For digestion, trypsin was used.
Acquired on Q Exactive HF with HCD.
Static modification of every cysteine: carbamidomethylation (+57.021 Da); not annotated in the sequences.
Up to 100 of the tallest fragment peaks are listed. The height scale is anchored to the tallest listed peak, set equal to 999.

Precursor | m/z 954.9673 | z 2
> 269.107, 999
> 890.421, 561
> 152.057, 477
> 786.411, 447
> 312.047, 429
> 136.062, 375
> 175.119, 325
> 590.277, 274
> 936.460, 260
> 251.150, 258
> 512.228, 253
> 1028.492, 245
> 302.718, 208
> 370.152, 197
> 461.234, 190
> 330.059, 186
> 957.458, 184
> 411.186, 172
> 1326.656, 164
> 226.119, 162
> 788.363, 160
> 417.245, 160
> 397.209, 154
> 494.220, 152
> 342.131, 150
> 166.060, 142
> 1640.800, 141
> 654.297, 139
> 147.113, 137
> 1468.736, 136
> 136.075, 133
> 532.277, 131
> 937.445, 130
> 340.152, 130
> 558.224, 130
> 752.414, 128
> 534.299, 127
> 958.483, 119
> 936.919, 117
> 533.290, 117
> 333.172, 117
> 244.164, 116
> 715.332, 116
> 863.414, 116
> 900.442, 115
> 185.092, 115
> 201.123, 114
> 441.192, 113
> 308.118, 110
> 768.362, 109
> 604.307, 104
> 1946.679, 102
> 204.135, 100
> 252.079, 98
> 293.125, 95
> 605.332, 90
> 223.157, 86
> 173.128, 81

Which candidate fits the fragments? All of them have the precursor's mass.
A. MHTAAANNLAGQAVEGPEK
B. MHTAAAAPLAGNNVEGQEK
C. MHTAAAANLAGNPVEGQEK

Pick C, MHTAAAANLAGNPVEGQEK.

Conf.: 99%
Labelled peaks: 147.113 = y1+, 269.107 = b2+, 370.152 = b3+, 441.192 = b4+, 461.234 = y4+, 494.220 = b5-H2O+, 512.228 = b5+, 590.277 = y5+, 654.297 = b7+, 786.411 = y7+, 863.414 = b9-H2O+, 900.442 = y8+, 957.458 = y9+, 1028.492 = y10+, 1326.656 = y13+, 1468.736 = y15+, 1640.800 = y17+